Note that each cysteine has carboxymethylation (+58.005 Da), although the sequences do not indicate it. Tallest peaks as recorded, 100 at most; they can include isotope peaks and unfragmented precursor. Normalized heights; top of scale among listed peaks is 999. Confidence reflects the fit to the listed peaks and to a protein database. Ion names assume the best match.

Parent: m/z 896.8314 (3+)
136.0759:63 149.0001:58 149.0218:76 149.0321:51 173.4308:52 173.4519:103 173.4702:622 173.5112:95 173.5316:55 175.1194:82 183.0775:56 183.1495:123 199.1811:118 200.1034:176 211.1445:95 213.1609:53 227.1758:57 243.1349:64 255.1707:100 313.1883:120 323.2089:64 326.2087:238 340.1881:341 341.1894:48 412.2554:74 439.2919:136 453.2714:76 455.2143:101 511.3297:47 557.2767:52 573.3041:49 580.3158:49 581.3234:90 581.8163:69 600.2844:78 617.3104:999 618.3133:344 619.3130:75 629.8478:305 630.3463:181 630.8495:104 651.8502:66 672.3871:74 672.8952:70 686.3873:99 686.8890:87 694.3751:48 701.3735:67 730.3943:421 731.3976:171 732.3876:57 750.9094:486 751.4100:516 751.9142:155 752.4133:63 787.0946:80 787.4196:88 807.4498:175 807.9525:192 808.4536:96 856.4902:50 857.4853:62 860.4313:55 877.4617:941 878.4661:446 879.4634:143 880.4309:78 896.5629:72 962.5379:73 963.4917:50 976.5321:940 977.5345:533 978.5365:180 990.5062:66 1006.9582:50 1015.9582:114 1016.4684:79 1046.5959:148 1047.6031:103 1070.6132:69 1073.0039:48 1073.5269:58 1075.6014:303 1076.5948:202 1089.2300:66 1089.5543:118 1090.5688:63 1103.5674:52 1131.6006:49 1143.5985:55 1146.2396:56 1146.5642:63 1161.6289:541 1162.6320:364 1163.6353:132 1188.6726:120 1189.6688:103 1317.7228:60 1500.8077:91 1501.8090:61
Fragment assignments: 175.1194 = y1, 617.3104 = y5, 730.3943 = y6, 877.4617 = y7, 976.5321 = y8, 1075.6014 = y9, 1188.6726 = y10, 1317.7228 = y11, 200.1034 = b2, 313.1883 = b3, 412.2554 = b4, 511.3297 = b5, 1046.5959 = b10, 1161.6289 = b11, 581.3234 = b11(2+), 629.8478 = b12(2+), 686.3873 = b13(2+), 1500.8077 = b14, 750.9094 = b14(2+), 807.4498 = b15(2+), 600.2844 = y5-NH3, 860.4313 = y7-NH3, 183.0775 = b2-NH3, 183.1495 = internal PI-CO, 211.1445 = internal PI, 213.1609 = internal LV, 243.1349 = internal IE, 340.1881 = internal PIE, 453.2714 = internal PIEL, 455.2143 = internal DPIE, 341.1894 = internal PIE iso1, 618.3133 = y5 iso1, 619.3130 = y5 iso2, 630.3463 = b12(2+) iso1, 630.8495 = b12(2+) iso2, 686.8890 = b13(2+) iso1, 731.3976 = y6 iso1, 751.4100 = b14(2+) iso1, 751.9142 = b14(2+) iso2, 752.4133 = b14(2+) iso3, 807.9525 = b15(2+) iso1, 808.4536 = b15(2+) iso2, 878.4661 = y7 iso1, 879.4634 = y7 iso2, 977.5345 = y8 iso1, 978.5365 = y8 iso2, 1047.6031 = b10 iso1, 1162.6320 = b11 iso1, 1163.6353 = b11 iso2, 1189.6688 = y10 iso1, 1501.8090 = b14 iso1
Possible sequences:
1) AQLVVIAHDVDPIELVVFLPALCR [99%]
PTMs: only the fixed ones
Elemental formula: C124H202N30O34S
Error: +0.1 ppm
Explained intensity: 73%
Bonds covered: 15 of 23
Precursor neutral mass: 2687.472 Da
Residues the ladder does not order: A1-Q2, I6-V10, P20-C23

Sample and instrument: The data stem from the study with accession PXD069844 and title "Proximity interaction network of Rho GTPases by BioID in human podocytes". This one is from Homo sapiens. Protease for the digest: trypsin. Data acquired on Orbitrap Fusion.